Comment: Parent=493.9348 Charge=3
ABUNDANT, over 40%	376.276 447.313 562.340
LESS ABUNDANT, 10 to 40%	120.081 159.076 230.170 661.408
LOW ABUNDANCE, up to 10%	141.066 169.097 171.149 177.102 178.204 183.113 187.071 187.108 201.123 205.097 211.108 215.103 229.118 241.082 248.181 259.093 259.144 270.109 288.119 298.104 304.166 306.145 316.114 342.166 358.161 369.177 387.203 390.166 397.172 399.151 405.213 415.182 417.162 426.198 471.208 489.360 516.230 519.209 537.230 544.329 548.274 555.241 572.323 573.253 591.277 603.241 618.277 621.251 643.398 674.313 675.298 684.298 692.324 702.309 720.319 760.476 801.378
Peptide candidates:
  TGEEVGFVVDAK(tmt) (prob. 99%)
Chemical formula: C63[13C]4H107N14[15N]O22
Precursor error: +0.4 ppm
Share of listed intensity explained: 85%
Backbone bonds with an ion: 10 of 11
Source protein: Filamin-B (Flnb, Q80X90)
Protein positions: 1630-1641
Protein's organism: Mus musculus
Assigned peaks:
imm. F	120.081
b2-H2O	141.066
b2	159.076
GF-CO internal	177.102
GE internal	187.071
VD-CO internal	187.108
EV-CO internal	201.123
GF internal	205.097
EV-H2O internal	211.108
VD internal	215.103
EV internal	229.118
tag ion	230.170
EE-H2O internal	241.082
EE internal	259.093
b3-H2O	270.109
b3	288.119
GEE-H2O internal	298.104
VGF internal	304.166
GEE internal	316.114
EEV internal	358.161
y1	376.276
b4-H2O	399.151
GEEV internal	415.182
b4	417.162
y2	447.313
b5	516.230
y3-H2O	544.329
b6-H2O	555.241
y3	562.340
b6	573.253
y4-H2O	643.398
y4	661.408
a7	692.324
b7-H2O	702.309
b7	720.319
y5	760.476
b8-H2O	801.378

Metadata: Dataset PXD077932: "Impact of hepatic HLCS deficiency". organism=Mus musculus. Experimental condition: run type: fraction series; material: liver; genotype: Hlcs floxed; time: 24 h fasted; tmt mix: eGFP-injected control and iCre-injected Hlcs liver knockout; fraction: 10. The sample was digested using trypsin. Acquired on Orbitrap Fusion Lumos with HCD.